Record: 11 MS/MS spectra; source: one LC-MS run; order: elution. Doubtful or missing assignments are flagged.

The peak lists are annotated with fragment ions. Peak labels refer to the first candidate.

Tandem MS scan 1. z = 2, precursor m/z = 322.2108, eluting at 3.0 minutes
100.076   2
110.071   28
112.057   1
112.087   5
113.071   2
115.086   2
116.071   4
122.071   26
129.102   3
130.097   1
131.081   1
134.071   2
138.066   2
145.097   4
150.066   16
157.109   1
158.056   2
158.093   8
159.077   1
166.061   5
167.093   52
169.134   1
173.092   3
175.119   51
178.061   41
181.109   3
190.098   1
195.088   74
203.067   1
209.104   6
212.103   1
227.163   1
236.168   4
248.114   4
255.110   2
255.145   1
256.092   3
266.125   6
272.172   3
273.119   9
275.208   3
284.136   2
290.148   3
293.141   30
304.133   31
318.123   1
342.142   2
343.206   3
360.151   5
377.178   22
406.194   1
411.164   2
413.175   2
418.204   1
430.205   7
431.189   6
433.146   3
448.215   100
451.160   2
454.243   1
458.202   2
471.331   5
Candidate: no confident match
Precursor neutral mass: 642.407 Da

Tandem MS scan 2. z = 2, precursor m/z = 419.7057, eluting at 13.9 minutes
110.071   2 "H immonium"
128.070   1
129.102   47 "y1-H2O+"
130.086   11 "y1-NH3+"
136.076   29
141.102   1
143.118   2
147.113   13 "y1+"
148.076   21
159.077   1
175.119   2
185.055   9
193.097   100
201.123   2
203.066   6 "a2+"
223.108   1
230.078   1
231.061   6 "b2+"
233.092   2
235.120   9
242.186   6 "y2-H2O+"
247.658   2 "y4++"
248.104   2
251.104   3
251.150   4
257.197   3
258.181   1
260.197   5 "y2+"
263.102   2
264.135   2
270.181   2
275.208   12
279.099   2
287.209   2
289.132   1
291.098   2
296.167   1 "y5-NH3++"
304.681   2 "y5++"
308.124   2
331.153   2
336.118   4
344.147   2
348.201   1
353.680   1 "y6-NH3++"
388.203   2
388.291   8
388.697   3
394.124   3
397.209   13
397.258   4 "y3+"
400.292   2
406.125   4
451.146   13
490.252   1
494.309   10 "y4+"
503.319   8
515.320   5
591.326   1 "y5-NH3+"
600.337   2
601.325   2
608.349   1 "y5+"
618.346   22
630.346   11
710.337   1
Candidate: DDNPHLK
Confidence: 90%
Error: -1.5 ppm
From protein: GrpE protein homolog 1, mitochondrial (GRPEL1, Q9HAV7)
Precursor neutral mass: 837.397 Da

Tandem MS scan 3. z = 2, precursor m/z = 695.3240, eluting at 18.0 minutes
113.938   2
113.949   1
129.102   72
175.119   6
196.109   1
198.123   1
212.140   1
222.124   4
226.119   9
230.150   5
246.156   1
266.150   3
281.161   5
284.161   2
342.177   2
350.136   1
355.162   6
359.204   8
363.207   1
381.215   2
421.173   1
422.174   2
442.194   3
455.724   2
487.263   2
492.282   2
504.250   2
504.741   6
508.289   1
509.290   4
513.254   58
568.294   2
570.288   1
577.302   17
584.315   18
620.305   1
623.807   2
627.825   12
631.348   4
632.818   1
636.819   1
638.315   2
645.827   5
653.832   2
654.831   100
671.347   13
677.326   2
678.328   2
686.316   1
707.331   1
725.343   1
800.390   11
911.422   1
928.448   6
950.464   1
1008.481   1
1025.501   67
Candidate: no confident match
Precursor neutral mass: 1388.633 Da

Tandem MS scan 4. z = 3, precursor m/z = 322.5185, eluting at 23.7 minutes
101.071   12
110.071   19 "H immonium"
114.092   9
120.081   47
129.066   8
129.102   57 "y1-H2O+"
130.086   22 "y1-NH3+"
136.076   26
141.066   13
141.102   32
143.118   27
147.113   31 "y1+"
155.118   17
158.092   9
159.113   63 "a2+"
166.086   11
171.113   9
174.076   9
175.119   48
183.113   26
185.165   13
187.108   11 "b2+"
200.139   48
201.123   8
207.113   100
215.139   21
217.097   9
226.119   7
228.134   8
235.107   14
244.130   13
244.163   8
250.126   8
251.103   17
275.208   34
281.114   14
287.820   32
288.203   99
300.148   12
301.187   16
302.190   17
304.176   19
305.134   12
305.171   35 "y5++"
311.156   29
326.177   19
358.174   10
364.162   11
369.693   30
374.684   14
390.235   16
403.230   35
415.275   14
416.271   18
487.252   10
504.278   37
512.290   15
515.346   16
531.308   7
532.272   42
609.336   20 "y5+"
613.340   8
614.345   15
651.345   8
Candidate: SVVAPEHVK
Confidence: 60%
Precursor neutral mass: 964.534 Da

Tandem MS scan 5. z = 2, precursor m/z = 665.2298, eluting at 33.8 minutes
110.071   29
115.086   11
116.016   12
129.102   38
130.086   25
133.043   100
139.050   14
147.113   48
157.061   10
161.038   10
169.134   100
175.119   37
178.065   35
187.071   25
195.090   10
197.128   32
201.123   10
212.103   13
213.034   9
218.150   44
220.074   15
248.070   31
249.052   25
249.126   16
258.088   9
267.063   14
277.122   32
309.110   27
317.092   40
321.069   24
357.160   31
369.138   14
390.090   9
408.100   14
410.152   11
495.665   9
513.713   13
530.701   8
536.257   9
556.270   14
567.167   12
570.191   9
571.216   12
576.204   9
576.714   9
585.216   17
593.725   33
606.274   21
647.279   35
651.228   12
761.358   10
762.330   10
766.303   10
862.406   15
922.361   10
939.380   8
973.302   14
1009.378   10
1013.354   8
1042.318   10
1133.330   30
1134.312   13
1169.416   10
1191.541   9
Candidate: no peptide assigned
Precursor neutral mass: 1328.445 Da

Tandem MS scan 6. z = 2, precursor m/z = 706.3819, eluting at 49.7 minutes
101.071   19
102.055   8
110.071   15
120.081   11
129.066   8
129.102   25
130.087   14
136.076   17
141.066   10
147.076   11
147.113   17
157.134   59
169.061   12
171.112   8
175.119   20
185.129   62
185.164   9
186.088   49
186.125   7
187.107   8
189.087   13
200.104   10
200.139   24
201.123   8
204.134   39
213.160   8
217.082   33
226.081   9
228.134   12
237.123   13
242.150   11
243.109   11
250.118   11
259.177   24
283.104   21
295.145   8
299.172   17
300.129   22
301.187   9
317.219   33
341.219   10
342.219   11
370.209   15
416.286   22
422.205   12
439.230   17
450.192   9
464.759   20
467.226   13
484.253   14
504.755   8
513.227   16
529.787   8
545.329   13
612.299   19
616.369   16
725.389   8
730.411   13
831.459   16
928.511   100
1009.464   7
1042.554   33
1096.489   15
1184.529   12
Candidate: no peptide assigned
Precursor neutral mass: 1410.749 Da

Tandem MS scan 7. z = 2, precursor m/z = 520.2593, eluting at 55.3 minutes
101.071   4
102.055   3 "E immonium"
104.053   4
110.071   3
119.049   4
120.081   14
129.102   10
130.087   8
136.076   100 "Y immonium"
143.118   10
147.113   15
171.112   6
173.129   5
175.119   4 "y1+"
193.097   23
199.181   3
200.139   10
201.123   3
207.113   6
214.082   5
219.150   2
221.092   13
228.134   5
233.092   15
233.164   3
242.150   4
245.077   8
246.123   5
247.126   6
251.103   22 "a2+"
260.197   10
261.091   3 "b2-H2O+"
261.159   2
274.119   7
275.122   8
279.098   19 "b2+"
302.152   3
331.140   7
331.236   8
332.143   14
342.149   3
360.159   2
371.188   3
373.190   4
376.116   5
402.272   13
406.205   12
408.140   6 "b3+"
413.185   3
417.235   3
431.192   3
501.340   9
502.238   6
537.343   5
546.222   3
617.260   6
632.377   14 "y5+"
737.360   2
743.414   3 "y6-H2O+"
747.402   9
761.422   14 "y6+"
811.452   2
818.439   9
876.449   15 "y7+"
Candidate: YDEEKSLR
Confidence: 40%
Precursor neutral mass: 1038.504 Da

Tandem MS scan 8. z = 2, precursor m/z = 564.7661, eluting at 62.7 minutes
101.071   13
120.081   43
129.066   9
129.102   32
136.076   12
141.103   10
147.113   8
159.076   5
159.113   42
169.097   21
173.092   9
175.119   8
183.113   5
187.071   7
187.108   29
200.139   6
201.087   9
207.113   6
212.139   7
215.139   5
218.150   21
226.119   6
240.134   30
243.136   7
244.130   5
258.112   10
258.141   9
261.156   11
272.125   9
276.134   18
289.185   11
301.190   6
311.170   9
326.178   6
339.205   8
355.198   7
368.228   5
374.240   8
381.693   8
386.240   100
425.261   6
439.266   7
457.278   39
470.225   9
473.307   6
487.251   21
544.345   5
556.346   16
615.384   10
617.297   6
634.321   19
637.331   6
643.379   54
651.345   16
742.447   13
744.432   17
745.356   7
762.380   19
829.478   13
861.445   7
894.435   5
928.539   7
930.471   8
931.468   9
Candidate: unassigned
Precursor neutral mass: 1127.518 Da

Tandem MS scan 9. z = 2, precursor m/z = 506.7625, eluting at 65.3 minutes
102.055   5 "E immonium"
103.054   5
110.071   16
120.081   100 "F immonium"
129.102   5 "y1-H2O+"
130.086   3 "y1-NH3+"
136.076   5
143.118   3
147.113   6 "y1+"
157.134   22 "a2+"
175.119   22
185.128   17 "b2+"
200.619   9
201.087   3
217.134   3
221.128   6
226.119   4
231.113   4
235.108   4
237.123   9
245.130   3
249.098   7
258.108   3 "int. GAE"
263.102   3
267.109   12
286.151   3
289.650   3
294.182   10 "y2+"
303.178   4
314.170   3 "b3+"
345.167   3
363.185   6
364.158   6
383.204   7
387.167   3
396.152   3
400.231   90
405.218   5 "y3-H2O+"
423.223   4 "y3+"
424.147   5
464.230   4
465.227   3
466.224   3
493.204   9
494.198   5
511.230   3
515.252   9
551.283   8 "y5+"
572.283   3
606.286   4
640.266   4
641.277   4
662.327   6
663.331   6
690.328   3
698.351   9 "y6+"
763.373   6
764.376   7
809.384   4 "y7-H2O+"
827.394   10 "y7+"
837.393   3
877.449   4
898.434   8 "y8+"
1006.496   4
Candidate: LAEFGAEFK with an M+1 precursor
Confidence: 90%
Precursor neutral mass: 1011.510 Da (M+1 peak)
Another precursor seems to contribute: FPEHELTFDPQR, 3+, precursor 505.91. Ions: 175.119 y1+, 245.130 b2+, 303.178 y2+, 400.231 y3+, 511.230 b4+, 662.327 y5+, 763.373 y6+

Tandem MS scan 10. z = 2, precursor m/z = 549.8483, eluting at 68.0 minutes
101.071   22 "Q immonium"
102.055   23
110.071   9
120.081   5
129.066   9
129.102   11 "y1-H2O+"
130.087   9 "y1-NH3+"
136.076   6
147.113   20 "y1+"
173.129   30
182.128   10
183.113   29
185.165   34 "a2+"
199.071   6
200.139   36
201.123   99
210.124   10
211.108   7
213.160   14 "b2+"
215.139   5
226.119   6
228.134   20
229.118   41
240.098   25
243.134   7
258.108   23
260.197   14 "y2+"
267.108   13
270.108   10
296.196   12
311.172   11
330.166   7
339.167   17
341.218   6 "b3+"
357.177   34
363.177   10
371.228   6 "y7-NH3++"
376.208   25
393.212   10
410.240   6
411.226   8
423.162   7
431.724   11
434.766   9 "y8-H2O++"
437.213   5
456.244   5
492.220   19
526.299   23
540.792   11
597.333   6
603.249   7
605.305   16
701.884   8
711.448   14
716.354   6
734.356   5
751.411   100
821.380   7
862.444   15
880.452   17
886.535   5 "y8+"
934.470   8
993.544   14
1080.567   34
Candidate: IVQQVTGILK
Confidence: 45%
Precursor neutral mass: 1097.682 Da
Another precursor seems to contribute: VEQVLSLEPQHELK, 3+, precursor 550.30. Ions: 229.118 b2+, 357.177 b3+, 456.244 b4+, 526.299 y4+, 751.411 y6+, 880.452 y7+, 1080.567 y9+

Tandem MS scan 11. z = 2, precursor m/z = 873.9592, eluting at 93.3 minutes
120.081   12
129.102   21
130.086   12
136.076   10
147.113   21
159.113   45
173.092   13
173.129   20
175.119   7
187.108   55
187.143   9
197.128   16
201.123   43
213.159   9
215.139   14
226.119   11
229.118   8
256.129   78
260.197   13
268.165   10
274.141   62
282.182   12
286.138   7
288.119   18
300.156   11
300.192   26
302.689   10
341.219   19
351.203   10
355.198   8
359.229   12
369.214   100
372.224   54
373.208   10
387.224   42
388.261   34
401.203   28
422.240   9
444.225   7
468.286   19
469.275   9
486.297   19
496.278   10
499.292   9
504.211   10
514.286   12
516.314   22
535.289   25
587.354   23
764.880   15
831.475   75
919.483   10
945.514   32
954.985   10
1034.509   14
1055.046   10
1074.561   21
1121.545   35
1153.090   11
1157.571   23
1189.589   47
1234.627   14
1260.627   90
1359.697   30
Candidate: not identified
Precursor neutral mass: 1745.904 Da

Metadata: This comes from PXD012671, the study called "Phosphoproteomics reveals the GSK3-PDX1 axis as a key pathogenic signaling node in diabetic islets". Species in the dataset: Homo sapiens and Mus musculus. The sample: material: pancreatic islets. The peptides result from digestion with trypsin. For these measurements the instrument was Q Exactive and fragmentation was done by HCD.